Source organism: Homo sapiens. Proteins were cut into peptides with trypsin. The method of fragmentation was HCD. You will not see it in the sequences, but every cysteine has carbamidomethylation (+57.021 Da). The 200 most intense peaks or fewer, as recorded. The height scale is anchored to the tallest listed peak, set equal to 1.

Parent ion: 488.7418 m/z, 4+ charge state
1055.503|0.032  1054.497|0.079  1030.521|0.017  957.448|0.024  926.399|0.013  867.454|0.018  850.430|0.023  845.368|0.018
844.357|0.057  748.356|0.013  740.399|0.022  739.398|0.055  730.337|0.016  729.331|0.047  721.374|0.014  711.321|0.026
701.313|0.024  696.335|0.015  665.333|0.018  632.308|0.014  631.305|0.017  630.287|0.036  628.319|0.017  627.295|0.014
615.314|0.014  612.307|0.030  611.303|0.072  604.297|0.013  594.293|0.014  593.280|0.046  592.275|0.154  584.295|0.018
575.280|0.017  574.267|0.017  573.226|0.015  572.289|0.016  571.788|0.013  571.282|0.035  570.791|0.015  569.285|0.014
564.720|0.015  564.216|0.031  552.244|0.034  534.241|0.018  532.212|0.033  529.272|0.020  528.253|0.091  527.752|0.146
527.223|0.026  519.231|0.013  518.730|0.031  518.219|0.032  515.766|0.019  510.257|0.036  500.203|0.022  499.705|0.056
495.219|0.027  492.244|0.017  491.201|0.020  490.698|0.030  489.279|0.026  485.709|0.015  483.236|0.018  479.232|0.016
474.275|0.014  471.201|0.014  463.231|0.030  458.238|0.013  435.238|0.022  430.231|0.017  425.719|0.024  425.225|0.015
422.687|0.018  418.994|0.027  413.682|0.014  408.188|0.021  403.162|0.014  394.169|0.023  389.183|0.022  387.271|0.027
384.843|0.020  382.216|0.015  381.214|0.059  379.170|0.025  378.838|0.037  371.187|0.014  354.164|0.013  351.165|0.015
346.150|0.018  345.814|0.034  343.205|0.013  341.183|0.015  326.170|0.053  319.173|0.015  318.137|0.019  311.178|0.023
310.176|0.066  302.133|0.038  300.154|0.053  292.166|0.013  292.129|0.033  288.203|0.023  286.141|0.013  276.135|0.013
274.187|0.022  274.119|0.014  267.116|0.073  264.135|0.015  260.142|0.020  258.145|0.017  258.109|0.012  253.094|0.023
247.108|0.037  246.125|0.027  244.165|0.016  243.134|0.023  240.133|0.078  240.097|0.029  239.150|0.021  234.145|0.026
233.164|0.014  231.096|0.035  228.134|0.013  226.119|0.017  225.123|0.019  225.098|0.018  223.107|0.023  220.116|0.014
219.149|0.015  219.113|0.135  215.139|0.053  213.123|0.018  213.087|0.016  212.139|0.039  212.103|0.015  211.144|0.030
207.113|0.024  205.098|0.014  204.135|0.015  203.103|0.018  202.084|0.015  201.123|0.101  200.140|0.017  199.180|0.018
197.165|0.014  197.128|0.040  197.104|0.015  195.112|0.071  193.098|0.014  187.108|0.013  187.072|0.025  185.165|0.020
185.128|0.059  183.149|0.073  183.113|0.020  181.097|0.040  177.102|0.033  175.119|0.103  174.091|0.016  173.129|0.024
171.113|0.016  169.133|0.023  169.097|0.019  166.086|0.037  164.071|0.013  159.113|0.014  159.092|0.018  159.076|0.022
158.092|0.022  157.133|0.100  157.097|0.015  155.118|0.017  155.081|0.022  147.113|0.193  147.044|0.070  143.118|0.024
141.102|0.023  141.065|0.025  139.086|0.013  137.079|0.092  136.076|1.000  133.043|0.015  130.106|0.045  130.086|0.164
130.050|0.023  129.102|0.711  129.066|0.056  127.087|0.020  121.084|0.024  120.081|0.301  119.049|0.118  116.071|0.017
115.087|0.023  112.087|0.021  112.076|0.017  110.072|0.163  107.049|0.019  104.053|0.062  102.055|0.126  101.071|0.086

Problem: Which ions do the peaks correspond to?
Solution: 147.113 [y1 +K], 310.176 [y2 +Y], 381.214 [y3 +A], 510.257 [y4 +E], 611.303 [y5 +T], 739.398 [y6 +K], 867.454 [y7 +Q], 1030.521 [y8 +Y], 515.766 [y8^2], 212.103 [b3^2 +YMK], 552.244 [b4 +E], 665.333 [b5 +L], 129.102 [y1-18], 130.086 [y1-17], 292.166 [y2-18], 492.244 [y4-18], 850.430 [y7-17], 425.225 [y7-18^2], 425.719 [y7-17^2], 570.791 [y9-18^2], 571.282 [y9-17^2], 203.103 [b3-18^2], 534.241 [b4-18], 267.116 [a2], 302.133 [TEA internal], 389.183 [MKE internal], 430.231 [KTEA internal], 101.071 [Q immonium], 102.055 [E immonium], 104.053 [M immonium], 136.076 [Y immonium], 130.106 [y1-18 isotope], 137.079 [Y immonium isotope], 311.178 [y2 isotope], 382.216 [y3 isotope], 571.788 [y9-17^2 isotope], 572.289 [y9-17^2 2nd isotope], 612.307 [y5 isotope], 740.399 [y6 isotope]

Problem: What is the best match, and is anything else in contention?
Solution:
#1 YMKELEQYQKTEAYK (prob. 0.99)